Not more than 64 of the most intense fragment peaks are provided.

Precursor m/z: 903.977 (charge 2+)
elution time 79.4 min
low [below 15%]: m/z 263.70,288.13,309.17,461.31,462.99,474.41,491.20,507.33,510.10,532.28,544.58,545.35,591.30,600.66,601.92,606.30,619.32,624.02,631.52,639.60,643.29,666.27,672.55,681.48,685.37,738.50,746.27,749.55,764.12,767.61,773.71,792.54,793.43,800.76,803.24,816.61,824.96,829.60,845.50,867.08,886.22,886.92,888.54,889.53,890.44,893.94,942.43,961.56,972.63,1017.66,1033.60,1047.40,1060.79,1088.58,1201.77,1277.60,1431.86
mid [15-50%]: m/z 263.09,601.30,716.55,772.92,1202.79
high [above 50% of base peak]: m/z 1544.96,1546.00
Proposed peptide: [+229.1629]-QFLQAAEAIDDIPF (prob. 0.99)
Modifications: a TMT 6/10/11-plex tag on the N-terminus; Formula: C81[13C]4H128N17[15N]O25; Monoisotopic mass: 1805.9403 Da; Source protein: Protein disulfide-isomerase (P4HB, P07237); Organism: Homo sapiens; Neutral mass: 1805.939 Da
Interpreted peaks: y2 (263.09) | y4 (491.20) | y5 (606.30) | b6 (888.54) | b7 (1017.66) | b8 (1088.58) | b9 (1201.77) | b12 (1544.96) | y9-H2O (972.63) | b3-NH3 (601.30) | b12 isotope (1546.00)

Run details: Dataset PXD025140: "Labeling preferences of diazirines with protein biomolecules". Organism: Homo sapiens. Recorded for this sample: strain: SK-N-SH; material: cells; extract: streptavidin enrichment of probe-labelled proteins, tryptic peptides; fraction: fraction 3. The protease here was trypsin. Mass spectrometer Orbitrap Fusion, fragmentation CID. Fragment masses are of low resolution, good to about 0.5 m/z.